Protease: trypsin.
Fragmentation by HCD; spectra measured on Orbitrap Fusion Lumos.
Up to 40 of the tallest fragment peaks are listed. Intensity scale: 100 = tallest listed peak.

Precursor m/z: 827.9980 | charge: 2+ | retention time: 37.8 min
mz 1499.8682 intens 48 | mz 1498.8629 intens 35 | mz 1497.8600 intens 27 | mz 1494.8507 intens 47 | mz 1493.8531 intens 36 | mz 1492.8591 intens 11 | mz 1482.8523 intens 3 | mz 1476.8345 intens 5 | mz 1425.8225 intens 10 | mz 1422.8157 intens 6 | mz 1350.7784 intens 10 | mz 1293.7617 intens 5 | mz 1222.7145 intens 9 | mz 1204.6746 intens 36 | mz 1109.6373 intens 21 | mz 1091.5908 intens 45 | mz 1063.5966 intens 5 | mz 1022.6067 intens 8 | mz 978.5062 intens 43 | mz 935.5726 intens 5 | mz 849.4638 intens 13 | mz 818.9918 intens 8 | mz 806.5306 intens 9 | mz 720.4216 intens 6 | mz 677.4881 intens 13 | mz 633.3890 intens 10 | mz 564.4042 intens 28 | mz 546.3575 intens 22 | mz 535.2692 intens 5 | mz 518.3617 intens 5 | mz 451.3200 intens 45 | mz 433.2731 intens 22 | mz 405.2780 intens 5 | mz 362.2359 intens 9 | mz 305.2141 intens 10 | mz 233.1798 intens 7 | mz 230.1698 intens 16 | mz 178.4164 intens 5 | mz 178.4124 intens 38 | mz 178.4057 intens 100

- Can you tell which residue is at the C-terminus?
  Lysine, K.

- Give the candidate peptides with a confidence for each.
  (tmtpro)-GAISSEEIIK(tmtpro) (confidence 0.99)

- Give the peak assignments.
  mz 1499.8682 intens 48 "n/a" | mz 1498.8629 intens 35 "n/a" | mz 1497.8600 intens 27 "n/a" | mz 1494.8507 intens 47 "n/a" | mz 1493.8531 intens 36 "n/a" | mz 1492.8591 intens 11 "n/a" | mz 1482.8523 intens 3 "n/a" | mz 1476.8345 intens 5 "n/a" | mz 1425.8225 intens 10 "n/a" | mz 1422.8157 intens 6 "n/a" | mz 1350.7784 intens 10 "n/a" | mz 1293.7617 intens 5 "y9+" | mz 1222.7145 intens 9 "y8+" | mz 1204.6746 intens 36 "b9+" | mz 1109.6373 intens 21 "y7+" | mz 1091.5908 intens 45 "b8+" | mz 1063.5966 intens 5 "a8+" | mz 1022.6067 intens 8 "y6+" | mz 978.5062 intens 43 "b7+" | mz 935.5726 intens 5 "y5+" | mz 849.4638 intens 13 "b6+" | mz 818.9918 intens 8 "precursor-H2O++" | mz 806.5306 intens 9 "y4+" | mz 720.4216 intens 6 "b5+" | mz 677.4881 intens 13 "y3+" | mz 633.3890 intens 10 "b4+" | mz 564.4042 intens 28 "y2+" | mz 546.3575 intens 22 "b3+" | mz 535.2692 intens 5 "n/a" | mz 518.3617 intens 5 "a3+" | mz 451.3200 intens 45 "y1+" | mz 433.2731 intens 22 "b2+" | mz 405.2780 intens 5 "a2+" | mz 362.2359 intens 9 "b1+" | mz 305.2141 intens 10 "cleaved tag" | mz 233.1798 intens 7 "n/a" | mz 230.1698 intens 16 "n/a" | mz 178.4164 intens 5 "n/a" | mz 178.4124 intens 38 "n/a" | mz 178.4057 intens 100 "n/a"

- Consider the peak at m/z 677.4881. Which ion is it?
  mz=677.4881; ion=y3+; description=the last 3 residues (IIK), charge 1+

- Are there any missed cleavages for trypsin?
  None.

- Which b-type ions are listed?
  b1, b2, b3, b4, b5, b6, b7, b8 and b9.

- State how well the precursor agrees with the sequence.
  The error is +1.0 ppm relative to the theoretical m/z of 827.9972.